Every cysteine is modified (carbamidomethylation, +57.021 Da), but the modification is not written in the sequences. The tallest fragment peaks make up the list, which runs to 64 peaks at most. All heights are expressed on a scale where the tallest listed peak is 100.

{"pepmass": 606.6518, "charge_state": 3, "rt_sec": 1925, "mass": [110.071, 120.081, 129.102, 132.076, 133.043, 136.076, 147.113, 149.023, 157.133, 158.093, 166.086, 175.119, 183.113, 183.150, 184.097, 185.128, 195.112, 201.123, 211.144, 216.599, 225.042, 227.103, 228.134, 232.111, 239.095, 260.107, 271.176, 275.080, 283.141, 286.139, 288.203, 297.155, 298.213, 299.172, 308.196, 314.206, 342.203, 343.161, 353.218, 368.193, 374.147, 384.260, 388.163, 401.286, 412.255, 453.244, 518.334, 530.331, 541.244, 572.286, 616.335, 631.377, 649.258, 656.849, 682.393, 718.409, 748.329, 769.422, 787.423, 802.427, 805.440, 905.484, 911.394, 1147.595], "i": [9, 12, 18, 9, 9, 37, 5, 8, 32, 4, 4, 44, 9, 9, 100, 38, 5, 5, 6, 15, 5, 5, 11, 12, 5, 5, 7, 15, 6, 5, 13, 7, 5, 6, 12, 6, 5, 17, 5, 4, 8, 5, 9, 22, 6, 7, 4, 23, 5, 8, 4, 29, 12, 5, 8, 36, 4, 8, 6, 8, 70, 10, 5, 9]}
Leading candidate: LALNCVGGK[Succinyl]SSTELLR
Estimated confidence: near certain
Modifications: succinylation on K9 | Calculated monoisotopic mass: 1816.9353 Da | Error: -0.9 ppm | Cleavages seen: 12 of 15 | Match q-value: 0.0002 | Organism: Mus musculus
Peak labels: 133.043 -> Imm-C(cam) | 157.133 -> a2 | 158.093 -> y1-NH3 | 175.119 -> y1 | 185.128 -> b2 | 228.134 -> LN internal | 232.111 -> CV-CO internal | 260.107 -> CV internal | 271.176 -> y2-NH3 | 275.080 -> NC internal | 286.139 -> GK[Succinyl] internal | 288.203 -> y2 | 298.213 -> b3 | 299.172 -> ALN internal | 343.161 -> GGK[Succinyl] internal | 374.147 -> NCV internal | 384.260 -> y3-NH3 | 388.163 -> LNC internal | 401.286 -> y3 | 412.255 -> b4 | 530.331 -> y4 | 572.286 -> b5 | 631.377 -> y5 | 718.409 -> y6 | 787.423 -> y7-H2O | 805.440 -> y7 | 1147.595 -> y10

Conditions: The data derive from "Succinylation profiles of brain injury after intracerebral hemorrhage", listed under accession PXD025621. Material from Mus musculus was analysed. The sample: strain: C57BL/6; material: brain tissue; treatment: sham (saline injection); time: 3 days after surgery; extract: succinyllysine-enriched peptides. The digestion used trypsin. Fragmentation was carried out by HCD, with Q Exactive HF as the instrument.